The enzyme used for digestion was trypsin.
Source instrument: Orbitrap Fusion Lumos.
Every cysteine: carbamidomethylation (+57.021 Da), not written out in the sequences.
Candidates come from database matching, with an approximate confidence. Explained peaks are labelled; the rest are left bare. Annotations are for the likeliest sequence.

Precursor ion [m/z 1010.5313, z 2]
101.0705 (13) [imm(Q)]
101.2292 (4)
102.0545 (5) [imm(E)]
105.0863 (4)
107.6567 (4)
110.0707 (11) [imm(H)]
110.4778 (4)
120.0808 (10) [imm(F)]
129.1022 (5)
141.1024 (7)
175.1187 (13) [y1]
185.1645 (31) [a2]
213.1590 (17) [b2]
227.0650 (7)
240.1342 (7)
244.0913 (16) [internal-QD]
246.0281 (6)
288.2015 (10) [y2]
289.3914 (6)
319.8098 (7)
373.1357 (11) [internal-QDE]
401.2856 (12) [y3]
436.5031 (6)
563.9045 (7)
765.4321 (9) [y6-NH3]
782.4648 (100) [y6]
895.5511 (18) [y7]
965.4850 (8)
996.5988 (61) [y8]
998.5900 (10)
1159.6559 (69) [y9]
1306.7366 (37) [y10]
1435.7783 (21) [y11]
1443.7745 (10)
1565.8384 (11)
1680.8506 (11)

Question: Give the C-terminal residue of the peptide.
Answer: Arginine (R)

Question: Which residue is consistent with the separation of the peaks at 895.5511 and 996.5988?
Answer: Subtraction gives 101.0477, which matches the residue mass of threonine (T) (101.0477).

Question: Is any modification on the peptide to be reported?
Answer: Modifications to report: none.

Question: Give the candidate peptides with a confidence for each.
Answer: VIQDEEFYTLPFHLIR (very high)

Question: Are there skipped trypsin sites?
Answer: No, none.